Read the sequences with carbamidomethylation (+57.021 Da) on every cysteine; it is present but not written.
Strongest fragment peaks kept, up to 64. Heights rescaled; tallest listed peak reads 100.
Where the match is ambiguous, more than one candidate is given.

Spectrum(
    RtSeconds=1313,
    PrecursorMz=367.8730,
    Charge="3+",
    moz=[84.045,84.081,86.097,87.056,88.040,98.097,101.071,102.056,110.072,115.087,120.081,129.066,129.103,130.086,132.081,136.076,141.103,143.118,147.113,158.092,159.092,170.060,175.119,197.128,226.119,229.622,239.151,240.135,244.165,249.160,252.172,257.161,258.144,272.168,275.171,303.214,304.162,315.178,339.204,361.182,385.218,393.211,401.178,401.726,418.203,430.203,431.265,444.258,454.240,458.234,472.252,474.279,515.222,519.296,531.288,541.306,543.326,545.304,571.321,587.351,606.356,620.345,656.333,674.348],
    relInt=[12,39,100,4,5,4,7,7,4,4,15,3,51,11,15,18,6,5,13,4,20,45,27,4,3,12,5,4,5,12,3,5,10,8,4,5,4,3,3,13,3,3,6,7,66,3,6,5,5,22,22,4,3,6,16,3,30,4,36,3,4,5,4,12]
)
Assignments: 175.119 y1+ +R, 304.162 y2+ +E, 361.182 y3+ +G, 418.203 y4+ +G, 531.288 y5+ +L, 385.218 b3+ +VRE, 472.252 b4+ +S, 571.321 b5+ +V, 158.092 y1-NH3+, 401.178 y4-NH3+, 239.151 b2-NH3+, 120.081 b2-NH3++, 454.240 b4-H2O+, 444.258 a4+, 543.326 a5+, 84.045 Imm-E-H2O, 86.097 Imm-L/I, 102.056 Imm-E
Interpretation: VRESVLGGER
Conf.: 0.99
Modifications: none
Monoisotopic mass: 1100.5938 Da
Precursor mass error: +3.0 ppm
Share of listed intensity explained: 47%
Backbone bonds with an ion: 7 of 9
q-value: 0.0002

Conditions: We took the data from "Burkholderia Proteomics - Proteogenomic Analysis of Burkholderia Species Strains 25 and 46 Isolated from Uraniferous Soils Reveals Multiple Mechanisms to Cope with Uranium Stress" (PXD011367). The sample is from Burkholderia sp. H5.7(2011). The sample: strain: SRS-46; genome: SAMN08567954; material: cells; treatment: untreated (no uranium); dose: 0 µM uranium; time: 1 day; medium: 4 M medium with 0.04% yeast extract. The peptides result from digestion with trypsin. Acquisition was done on Q Exactive.